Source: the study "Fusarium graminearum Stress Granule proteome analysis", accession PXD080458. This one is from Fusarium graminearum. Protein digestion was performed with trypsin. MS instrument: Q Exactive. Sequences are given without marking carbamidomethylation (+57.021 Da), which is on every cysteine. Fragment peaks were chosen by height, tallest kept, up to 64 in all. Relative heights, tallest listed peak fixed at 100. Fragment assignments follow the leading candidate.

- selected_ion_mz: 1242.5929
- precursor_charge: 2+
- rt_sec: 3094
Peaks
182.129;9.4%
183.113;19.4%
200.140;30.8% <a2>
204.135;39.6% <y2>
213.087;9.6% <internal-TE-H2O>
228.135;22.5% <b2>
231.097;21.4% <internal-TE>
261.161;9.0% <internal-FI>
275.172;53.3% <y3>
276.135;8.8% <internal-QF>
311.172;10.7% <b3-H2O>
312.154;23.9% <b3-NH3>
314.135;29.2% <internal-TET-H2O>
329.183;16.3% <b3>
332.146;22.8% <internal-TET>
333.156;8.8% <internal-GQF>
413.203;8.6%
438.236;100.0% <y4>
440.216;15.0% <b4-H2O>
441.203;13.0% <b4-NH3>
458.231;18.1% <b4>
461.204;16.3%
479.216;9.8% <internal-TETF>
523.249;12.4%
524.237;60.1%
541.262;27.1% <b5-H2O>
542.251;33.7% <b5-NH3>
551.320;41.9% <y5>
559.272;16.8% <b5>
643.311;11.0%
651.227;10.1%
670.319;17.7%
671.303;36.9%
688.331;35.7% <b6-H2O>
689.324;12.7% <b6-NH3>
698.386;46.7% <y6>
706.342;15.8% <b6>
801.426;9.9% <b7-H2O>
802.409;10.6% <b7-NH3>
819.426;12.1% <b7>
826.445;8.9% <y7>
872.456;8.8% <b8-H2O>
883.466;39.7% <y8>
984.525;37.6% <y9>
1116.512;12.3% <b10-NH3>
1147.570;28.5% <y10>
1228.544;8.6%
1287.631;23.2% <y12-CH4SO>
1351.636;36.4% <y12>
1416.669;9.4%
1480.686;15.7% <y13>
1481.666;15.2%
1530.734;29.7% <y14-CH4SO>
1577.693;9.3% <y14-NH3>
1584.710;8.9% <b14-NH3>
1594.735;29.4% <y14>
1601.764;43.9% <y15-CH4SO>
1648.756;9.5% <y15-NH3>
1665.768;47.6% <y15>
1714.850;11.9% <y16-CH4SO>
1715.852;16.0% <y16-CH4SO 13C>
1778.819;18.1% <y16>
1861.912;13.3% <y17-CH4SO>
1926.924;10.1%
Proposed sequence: QVTETFIANEGM[Oxidation]YTGQFIYAGK
Confidence: 99%
Modifications: oxidation on M12
Formula: C112H166N26O36S
Calculated monoisotopic mass: 2483.1679 Da
Protein: Uncharacterized protein (FUG_LOCUS245058, A0A679NLN3)
Protein positions: 71-92
Organism: Gibberella zeae
Precursor neutral mass: 2483.171 Da
Residues whose order the peaks leave open: Q1-V2, G11-M12, G21-K22